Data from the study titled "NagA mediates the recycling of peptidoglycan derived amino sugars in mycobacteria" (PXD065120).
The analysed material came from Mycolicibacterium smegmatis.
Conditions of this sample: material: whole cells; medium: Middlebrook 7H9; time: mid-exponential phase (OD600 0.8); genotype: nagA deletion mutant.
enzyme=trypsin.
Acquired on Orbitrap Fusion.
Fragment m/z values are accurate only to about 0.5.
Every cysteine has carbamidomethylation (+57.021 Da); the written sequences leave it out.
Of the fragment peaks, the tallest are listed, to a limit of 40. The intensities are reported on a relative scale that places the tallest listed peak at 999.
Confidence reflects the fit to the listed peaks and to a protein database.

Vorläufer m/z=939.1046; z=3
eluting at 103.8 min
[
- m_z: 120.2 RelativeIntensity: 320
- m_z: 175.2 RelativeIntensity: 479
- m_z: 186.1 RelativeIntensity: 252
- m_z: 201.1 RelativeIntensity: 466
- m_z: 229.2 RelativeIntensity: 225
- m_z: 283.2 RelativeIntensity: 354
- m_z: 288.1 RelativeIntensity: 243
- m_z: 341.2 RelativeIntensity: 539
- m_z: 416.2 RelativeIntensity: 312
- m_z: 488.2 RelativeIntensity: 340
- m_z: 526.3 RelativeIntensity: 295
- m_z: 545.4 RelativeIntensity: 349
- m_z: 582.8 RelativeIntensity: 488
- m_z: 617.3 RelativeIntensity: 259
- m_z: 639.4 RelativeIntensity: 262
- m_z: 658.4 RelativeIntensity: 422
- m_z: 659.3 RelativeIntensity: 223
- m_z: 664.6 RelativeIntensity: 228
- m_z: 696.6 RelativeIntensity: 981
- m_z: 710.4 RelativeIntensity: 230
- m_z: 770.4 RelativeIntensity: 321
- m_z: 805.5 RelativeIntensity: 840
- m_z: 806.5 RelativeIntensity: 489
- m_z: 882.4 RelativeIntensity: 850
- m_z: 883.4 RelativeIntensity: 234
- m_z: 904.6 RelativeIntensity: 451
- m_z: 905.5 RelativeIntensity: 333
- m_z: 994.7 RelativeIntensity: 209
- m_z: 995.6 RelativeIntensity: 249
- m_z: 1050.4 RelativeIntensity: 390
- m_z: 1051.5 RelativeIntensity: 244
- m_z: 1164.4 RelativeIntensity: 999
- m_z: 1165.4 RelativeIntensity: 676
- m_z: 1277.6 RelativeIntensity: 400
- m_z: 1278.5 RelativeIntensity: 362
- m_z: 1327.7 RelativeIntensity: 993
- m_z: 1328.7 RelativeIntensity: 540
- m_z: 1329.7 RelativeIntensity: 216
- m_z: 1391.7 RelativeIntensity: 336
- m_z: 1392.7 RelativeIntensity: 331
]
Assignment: DLNDDHGDPANIFPDQM(+15.99)VFLEQLR
Match confidence: very high
Calculated monoisotopic mass: 2814.2919 Da
Mass error: +0.0 ppm
Intensity explained: 70%
Source protein: Putative Rieske 2Fe-2S iron-sulfur protein MSMEG_6410/MSMEI_6242 (MSMEG_6410, A0R635)
Residues: 236-259
Organism: Mycolicibacterium smegmatis
Precursor neutral mass: 2814.292 Da
Order taken from the database: D1-L2, N3-H6, G7-D8, P9-A10, P14-M17
Annotation:
ion	m/z
y(1)	175.2
y(2)	288.1
y(3)	416.2
y(4)	545.4
y(5)	658.4
y(6)	805.5
y(7)	904.6
y(11)	1391.7
y(11) 2+	696.6
b(2)	229.2
b(6)	710.4
b(8)	882.4
b(10)	1050.4
b(11)	1164.4
b(11) 2+	582.8
b(12)	1277.6
b(12) 2+	639.4
a(2)	201.1
F immonium	120.2
y(5) M+1	659.3
y(6) M+1	806.5
b(8) M+1	883.4
y(7) M+1	905.5
b(11) M+1	1165.4
b(12) M+1	1278.5
y(11) M+1	1392.7